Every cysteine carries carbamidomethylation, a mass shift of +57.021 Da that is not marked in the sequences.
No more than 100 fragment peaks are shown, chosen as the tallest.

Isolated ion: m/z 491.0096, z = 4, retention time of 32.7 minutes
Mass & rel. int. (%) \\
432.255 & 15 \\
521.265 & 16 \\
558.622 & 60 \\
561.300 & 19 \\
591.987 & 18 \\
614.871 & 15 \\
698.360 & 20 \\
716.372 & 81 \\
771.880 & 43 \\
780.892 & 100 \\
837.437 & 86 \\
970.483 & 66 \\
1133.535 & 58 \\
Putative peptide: STVLEGLKYANSHEWVK (99%)
Mods: none | Precursor error: +2.0 ppm | Bond coverage: 8 of 16 | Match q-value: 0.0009 | Cleavage: one end was not made by the enzyme | Residues whose order the peaks leave open: S1-V3, G6-K8, A10-S12, W15-K17
Peak assignments:
y3	432.26
y4	561.30
y5	698.36
y8	970.48
y9	1133.54
y12++	716.37
y13++	780.89
y14++	837.44
y14+++	558.62
y13-H2O++	771.88

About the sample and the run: Species sampled: Arabidopsis thaliana. The digesting enzyme was trypsin. The data come from Q Exactive.